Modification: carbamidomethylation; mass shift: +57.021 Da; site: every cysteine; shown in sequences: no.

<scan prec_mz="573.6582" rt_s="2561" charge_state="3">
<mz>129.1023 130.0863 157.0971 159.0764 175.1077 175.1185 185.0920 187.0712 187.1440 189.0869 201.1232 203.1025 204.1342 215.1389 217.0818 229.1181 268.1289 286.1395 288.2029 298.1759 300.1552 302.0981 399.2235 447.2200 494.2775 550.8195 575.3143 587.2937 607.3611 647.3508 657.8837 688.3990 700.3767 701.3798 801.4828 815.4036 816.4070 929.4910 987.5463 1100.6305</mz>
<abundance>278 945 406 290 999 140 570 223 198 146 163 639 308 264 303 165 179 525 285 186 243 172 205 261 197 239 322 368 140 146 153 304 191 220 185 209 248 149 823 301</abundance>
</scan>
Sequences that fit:
1. TTTTTLIGEILKNGEK | 99%
PTMs: none
Molecular formula: C74H131N19O27
Calculated mass: 1717.9462 Da
Precursor mass error: +3.8 ppm
Share of listed intensity explained: 66%
Bonds covered: 9 of 15
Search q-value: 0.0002
Protein: UDP-N-acetylmuramoylalanine--D-glutamate ligase (murD, F4LT15)
Position in protein: 136-151
Precursor neutral mass: 1717.953 Da
Order taken from the database: G8-E9, N13-K16
Labelled peaks: y1-H2O = 129.1023 | y1-NH3 = 130.0863 | GE-CO internal = 159.0764 | a2 = 175.1077 | b2-H2O = 185.0920 | GE internal = 187.0712 | TL-CO internal = 187.1440 | b2 = 203.1025 | TL internal = 215.1389 | b3-H2O = 286.1395 | IGE internal = 300.1552 | y4 = 447.2200 | y9++ = 494.2775 | y10++ = 550.8195 | y5 = 575.3143 | y11++ = 607.3611 | y12++ = 657.8837 | y6 = 688.3990 | y7 = 801.4828 | y9 = 987.5463 | y10 = 1100.6305

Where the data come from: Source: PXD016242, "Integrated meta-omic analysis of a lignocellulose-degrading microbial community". Conditions of this sample: organism: SEM1b microbial consortium (Ruminiclostridium thermocellum, Coprothermobacter proteolyticus, Methanothermobacter thermautotrophicus and others); material: cells from culture; medium: spruce cellulose medium; time: 23 h. Enzyme used for proteolysis: trypsin. Instrument: Q Exactive, HCD.